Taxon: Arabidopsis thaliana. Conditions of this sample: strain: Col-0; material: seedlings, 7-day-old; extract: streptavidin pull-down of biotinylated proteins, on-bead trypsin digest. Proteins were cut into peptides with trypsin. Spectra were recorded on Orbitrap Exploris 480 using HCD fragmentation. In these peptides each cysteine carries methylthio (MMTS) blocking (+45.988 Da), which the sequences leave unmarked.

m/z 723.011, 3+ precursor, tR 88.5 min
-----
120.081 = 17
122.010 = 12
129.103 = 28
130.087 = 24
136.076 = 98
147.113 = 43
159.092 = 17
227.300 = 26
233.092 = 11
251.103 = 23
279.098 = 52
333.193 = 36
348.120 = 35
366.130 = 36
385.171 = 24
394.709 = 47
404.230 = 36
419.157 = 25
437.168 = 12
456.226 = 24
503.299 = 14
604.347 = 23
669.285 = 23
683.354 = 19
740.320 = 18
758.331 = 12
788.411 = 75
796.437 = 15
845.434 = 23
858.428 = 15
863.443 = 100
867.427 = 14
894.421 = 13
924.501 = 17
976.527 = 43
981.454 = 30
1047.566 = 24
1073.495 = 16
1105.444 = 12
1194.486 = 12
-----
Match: ELHGVFLQCLSSNSASSDVK - high
Modifications: only the fixed ones
Chemical formula: C91H147N25O32S2
Matched intensity: 19%
Bond coverage: 7 of 19
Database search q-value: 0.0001
Residues the ladder does not order: E1-F6, S12-V19
Peak labels:
120.081	F immonium
129.103	y1-18
130.087	y1-17
147.113	y1
683.354	b6
796.437	b7
894.421	y9
924.501	b8
981.454	y10
1073.495	b9